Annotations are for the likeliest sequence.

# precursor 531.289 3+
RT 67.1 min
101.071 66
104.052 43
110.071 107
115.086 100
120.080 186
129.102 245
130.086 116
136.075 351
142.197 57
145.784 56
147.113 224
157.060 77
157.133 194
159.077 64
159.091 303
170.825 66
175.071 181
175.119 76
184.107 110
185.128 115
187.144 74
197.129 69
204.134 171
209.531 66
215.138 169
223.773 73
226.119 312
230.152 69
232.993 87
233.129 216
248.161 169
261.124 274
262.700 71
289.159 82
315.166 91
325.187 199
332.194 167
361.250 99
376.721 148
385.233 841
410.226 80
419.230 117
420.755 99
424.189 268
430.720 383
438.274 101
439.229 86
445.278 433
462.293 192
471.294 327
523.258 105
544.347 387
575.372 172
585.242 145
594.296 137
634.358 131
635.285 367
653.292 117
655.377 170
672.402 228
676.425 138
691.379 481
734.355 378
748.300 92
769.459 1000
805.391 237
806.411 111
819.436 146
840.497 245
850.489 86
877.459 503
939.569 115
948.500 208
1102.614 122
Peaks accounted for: 147.113 [y1]; 204.134 [y2]; 332.194 [y3]; 445.278 [y4]; 544.347 [y5]; 672.402 [y6]; 769.459 [y7]; 385.233 [y7++]; 840.497 [y8]; 420.755 [y8++]; 939.569 [y9]; 1102.614 [y10]; 653.292 [b6]; 129.102 [y1-H2O]; 130.086 [y1-NH3]; 315.166 [y3-NH3]; 655.377 [y6-NH3]; 376.721 [y7-NH3++]; 635.285 [b6-H2O]; 734.355 [b7-H2O]; 805.391 [b8-H2O]; 101.071 [a2]; 159.077 [internal-GT]; 226.119 [internal-PQ]; 233.129 [internal-PY-CO]; 261.124 [internal-PY]; 325.187 [internal-PQV]; 424.189 [internal-PYY]; 438.274 [internal-PQVL]; 523.258 [internal-PYYV]; 594.296 [internal-PYYVA]; 136.075 [Imm-Y]
Putative IDs:
1. AGTPYYVAPQVLQGK, probability 99%
Explained intensity: 57%
Bonds covered: 10 of 14
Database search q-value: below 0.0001
Order not fixed by the main ion series: A1-Y5

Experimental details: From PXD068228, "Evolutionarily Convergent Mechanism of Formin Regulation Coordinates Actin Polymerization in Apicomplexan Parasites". The sample was taken from Toxoplasma gondii ME49. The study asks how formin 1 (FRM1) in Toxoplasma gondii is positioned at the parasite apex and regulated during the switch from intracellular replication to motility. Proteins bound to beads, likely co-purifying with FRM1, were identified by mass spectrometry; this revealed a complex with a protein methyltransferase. Recorded for this sample: strain: ME49; extract: in-gel tryptic digest. Proteolytic enzyme: trypsin. MS used: Orbitrap Eclipse.